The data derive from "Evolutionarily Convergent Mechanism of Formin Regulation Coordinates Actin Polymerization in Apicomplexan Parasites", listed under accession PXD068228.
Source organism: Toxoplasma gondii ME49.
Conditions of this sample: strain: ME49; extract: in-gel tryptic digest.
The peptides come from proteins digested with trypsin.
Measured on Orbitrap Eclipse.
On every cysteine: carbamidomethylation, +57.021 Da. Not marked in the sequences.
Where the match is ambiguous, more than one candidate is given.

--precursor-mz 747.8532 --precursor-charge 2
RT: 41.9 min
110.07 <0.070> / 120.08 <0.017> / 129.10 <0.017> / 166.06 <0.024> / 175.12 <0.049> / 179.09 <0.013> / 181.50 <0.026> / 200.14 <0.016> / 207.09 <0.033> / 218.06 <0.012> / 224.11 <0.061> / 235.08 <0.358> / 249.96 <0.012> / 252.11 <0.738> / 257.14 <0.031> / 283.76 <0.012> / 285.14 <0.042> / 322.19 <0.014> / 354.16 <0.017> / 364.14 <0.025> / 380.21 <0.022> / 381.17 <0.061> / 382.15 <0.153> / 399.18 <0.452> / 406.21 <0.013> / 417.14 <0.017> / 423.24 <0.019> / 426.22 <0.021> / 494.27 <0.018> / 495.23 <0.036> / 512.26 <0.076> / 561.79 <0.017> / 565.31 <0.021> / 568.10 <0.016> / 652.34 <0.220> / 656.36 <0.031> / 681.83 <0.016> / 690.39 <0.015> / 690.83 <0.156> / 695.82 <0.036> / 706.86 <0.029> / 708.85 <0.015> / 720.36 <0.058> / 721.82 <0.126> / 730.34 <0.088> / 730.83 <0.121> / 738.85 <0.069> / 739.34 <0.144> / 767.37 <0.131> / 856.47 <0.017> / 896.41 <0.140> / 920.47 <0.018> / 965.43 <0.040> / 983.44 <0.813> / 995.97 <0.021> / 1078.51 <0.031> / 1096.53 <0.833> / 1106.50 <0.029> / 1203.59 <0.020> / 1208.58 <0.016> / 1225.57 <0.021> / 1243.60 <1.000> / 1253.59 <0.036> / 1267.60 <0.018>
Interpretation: NHFISEDSAATFR, 0.99
Modified residues: none
Neutral mass: 1493.692 Da
Residues whose order the peaks leave open: none
Ions assigned: 175.12 = y1 | 322.19 = y2 | 423.24 = y3 | 494.27 = y4 | 565.31 = y5 | 652.34 = y6 | 767.37 = y7 | 896.41 = y8 | 983.44 = y9 | 1096.53 = y10 | 1243.60 = y11 | 690.83 = y12++ | 252.11 = b2 | 399.18 = b3 | 512.26 = b4 | 406.21 = y3-NH3 | 965.43 = y9-H2O | 1078.51 = y10-H2O | 1225.57 = y11-H2O | 681.83 = y12-H2O++ | 235.08 = b2-NH3 | 381.17 = b3-H2O | 382.15 = b3-NH3 | 495.23 = b4-NH3 | 224.11 = a2 | 738.85 = precursor-H2O++ | 739.34 = precursor-NH3++ | 257.14 = int. HF-CO | 285.14 = int. HF | 110.07 = H immonium | 120.08 = F immonium